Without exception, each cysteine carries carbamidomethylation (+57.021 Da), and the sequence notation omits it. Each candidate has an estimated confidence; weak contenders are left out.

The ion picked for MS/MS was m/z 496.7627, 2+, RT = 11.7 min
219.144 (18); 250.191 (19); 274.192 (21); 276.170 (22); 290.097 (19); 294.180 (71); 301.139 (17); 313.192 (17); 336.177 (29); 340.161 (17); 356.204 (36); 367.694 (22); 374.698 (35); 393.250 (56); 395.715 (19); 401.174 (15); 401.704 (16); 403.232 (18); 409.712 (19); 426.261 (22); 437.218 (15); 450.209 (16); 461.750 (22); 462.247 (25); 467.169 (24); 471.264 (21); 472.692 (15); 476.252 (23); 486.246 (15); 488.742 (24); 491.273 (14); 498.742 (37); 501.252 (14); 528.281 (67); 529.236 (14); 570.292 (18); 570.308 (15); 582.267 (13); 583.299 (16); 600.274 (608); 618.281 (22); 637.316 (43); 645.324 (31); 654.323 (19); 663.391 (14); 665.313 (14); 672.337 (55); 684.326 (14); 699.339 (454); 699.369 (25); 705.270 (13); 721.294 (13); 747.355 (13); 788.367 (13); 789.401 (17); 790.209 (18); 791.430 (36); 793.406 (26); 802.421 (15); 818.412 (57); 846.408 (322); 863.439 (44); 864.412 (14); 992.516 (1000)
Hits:
* AQREDVFK: 0.99
Explained intensity: 72%
Bonds covered: 5 of 7
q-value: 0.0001
Protein: Tetratricopeptide repeat-containing protein (SAMN05444388_105333, A0A1M5PDG3)
Residues: 372-379
Organism: Flavobacterium johnsoniae
Observed mass: 991.511 Da
Annotated peaks: y2-H2O (276.170) | y2 (294.180) | b3 (356.204) | y3 (393.250) | internal RED (401.174) | internal QRED (529.236) | b5-H2O (582.267) | b5 (600.274) | y5 (637.316) | b6 (699.339) | y6 (793.406) | a7 (818.412) | b7 (846.408) | precursor (992.516)

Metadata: This one is from Flavobacterium johnsoniae. The proteins had been digested by trypsin. Data acquired on timsTOF Pro.